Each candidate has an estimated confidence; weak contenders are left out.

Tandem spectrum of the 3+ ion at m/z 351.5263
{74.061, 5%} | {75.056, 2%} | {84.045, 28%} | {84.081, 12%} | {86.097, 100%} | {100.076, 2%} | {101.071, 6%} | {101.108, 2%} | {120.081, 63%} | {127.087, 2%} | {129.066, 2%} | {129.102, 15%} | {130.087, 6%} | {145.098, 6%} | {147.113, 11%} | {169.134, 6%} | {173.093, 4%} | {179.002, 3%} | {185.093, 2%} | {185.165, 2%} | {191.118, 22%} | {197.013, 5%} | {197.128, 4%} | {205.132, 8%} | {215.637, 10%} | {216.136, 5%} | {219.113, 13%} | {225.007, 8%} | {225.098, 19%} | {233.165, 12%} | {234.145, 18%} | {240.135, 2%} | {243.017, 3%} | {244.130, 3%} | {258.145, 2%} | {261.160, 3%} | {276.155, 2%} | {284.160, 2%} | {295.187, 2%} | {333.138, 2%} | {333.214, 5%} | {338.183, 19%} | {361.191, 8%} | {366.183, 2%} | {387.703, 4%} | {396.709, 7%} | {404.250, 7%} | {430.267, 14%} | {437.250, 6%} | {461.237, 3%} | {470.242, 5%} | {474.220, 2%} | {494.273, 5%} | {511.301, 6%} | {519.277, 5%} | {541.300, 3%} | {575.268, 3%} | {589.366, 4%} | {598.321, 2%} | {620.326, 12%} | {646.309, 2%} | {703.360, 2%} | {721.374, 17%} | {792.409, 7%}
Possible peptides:
1. IFATTDKEK (0.99)
Modifications: none
Calculated mass: 1051.5550 Da
Error: +2.0 ppm
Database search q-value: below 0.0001
Protein match: Glucose-6-phosphate isomerase (pgi, P64194)
Protein positions: 170-178
Species: Staphylococcus aureus
Neutral mass: 1051.557 Da
Explained peaks:
74.061	y1^2
84.045	E-18 immonium
84.081	K-17 immonium
86.097	L/I immonium
101.108	K immonium
120.081	F immonium
129.102	y1-18
130.087	y1-17
145.098	internal-AT-28
147.113	y1
173.093	internal-AT
191.118	internal-FA-28
216.136	internal-DK-28
219.113	internal-FA
233.165	a2
244.130	internal-DK
258.145	y2-18
261.160	b2
276.155	y2
361.191	y6^2
387.703	y7-18^2
396.709	y7^2
404.250	y3
461.237	y8-18^2
470.242	y8^2
474.220	internal-TDKE
519.277	y4
620.326	y5
703.360	y6-18
721.374	y6
792.409	y7
Another precursor seems to contribute: SHIVGQPVSK/3 at m/z 351.20, with b2 225.098, y2 234.145, y3 333.214, b3 338.183, y4 430.267, b4 437.250, b5 494.273

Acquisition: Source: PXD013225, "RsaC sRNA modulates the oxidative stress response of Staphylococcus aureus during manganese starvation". Source species: Staphylococcus aureus. Conditions of this sample: material: cytoplasmic proteins; method: label-free nanoLC-MS/MS. For digestion, trypsin was used.